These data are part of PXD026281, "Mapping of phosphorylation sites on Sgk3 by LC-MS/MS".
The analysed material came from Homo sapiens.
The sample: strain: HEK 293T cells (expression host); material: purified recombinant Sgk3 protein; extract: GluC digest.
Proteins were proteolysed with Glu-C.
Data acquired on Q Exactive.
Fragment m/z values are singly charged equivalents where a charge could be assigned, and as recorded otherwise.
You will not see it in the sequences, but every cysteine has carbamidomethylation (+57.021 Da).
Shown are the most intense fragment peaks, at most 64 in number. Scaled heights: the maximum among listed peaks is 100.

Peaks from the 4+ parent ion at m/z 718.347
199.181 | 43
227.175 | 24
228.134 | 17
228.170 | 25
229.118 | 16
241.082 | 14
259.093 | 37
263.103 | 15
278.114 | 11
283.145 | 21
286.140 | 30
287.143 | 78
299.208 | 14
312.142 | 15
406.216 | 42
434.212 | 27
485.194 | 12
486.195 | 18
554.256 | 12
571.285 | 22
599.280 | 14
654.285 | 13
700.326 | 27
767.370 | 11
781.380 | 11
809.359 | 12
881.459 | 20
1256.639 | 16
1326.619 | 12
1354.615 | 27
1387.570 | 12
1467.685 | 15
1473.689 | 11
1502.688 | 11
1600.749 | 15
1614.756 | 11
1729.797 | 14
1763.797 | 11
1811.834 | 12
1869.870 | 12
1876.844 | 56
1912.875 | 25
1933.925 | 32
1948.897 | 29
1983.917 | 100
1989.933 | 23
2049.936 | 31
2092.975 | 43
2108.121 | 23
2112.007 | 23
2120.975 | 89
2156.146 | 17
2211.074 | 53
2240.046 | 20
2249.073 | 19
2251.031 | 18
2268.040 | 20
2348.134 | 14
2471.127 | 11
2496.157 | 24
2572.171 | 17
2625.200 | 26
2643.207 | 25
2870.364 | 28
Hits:
#1 VKATAGDTHLGGEDFDNRLVNHFVEE [0.90]
PTMs: none; Chemical formula: C124H188N36O43; Matched intensity: 23%; Bonds covered: 8 of 25; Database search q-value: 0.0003; Organism: Homo sapiens; Measured neutral mass: 2869.359 Da
Peak annotations: y10 (1256.639); y16 (1876.844); y17 (1989.933); y22 (2471.127); y23 (2572.171); y24 (2643.207); b2 (228.170); b3 (299.208); b21 (2211.074); b22 (2348.134); y2-H2O (259.093); y24-H2O (2625.200); p (2870.364); int. LGG (228.134)